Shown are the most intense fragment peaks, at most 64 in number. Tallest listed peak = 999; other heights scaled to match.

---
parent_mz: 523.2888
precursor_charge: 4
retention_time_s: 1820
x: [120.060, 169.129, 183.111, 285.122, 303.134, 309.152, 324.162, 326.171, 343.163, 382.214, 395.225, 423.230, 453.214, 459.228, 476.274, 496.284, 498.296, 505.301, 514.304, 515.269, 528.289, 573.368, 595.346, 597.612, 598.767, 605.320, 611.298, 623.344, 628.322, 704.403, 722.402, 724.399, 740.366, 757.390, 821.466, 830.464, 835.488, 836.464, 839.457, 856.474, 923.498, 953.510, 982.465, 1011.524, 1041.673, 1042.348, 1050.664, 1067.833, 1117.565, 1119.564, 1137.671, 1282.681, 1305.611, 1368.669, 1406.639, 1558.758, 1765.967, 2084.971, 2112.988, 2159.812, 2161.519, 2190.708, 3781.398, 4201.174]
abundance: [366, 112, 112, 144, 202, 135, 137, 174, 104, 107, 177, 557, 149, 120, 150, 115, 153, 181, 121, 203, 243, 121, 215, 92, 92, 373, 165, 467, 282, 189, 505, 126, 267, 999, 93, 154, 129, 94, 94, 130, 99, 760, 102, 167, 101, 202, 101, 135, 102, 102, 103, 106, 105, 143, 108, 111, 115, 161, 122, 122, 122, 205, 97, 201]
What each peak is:
169.129: a2
285.122: internal-TNS-H2O
303.134: internal-TNS
324.162: internal-PPE
326.171: internal-PEV
395.225: a4
423.230: b4
496.284: internal-LREP
515.269: y4
528.289: internal-ELRE
595.346: a6
605.320: b6-H2O
611.298: y5-NH3
623.344: b6
628.322: y5
704.403: b7-H2O
722.402: b7
724.399: internal-PVELRE
740.366: y6-NH3
757.390: y6
835.488: b8
839.457: y7-NH3
856.474: y7
953.510: y8
1119.564: b11-H2O
1368.669: y12
Proposed peptide: VPPEVTVLTNSPVELREPN - secure, 98%
Mods: none
Elemental formula: C92H152N24O31
Error: +9.8 ppm
Share of listed intensity explained: 58%
Bond coverage: 9 of 18
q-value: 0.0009
From protein: HLA class II histocompatibility antigen, DR alpha chain (HLA-DRA, P01903)
Position in protein: 110-128
Organism: Homo sapiens
Neutral mass: 2089.126 Da

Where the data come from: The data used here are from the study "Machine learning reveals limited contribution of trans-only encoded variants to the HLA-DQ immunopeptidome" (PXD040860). Sample source (organism): Homo sapiens. Measurement was carried out with no protease digestion. Instrument: TripleTOF 5600.